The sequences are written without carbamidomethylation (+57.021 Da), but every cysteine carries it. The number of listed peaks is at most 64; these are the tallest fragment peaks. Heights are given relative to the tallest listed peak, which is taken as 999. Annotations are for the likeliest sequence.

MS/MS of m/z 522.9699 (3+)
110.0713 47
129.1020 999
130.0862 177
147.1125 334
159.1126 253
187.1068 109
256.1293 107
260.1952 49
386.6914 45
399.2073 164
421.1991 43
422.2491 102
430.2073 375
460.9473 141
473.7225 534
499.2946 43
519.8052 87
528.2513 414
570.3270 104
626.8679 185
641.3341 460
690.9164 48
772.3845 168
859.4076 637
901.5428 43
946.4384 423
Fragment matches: {"y1-H2O": 129.1020, "y1": 147.1125, "y12^2+": 626.8679, "y1-NH3": 130.0862, "y13^3+": 460.9473, "y11^2+": 570.3270, "y10^2+": 519.8052, "y2": 260.1952, "y13^2+": 690.9164, "immonium H": 110.0713, "y9": 901.5428}
Peptide: ADKLTHGAGKNTLLK 0.99
Mods: none; Calculated mass: 1565.8889 Da; Precursor mass error: -0.7 ppm; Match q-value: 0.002; Neutral mass: 1565.888 Da; Stretches of unproven order: A1-D2, G7-L13
Probably co-isolated: VSSMLEHSR/2 at m/z 523.26, with b2 187.1068, y3 399.2073, y4 528.2513, y5 641.3341, y7 859.4076, y8 946.4384

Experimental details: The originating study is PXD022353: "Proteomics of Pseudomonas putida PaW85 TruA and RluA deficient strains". The sample derives from Pseudomonas putida KT2440. The sample: strain: PaW85 (KT2440 isogenic); material: whole cells; genotype: rluA deletion; medium: M9 glucose + casamino acids; time: mid-log phase. Digestion: trypsin. Tandem mass spectra were obtained on LTQ Orbitrap XL.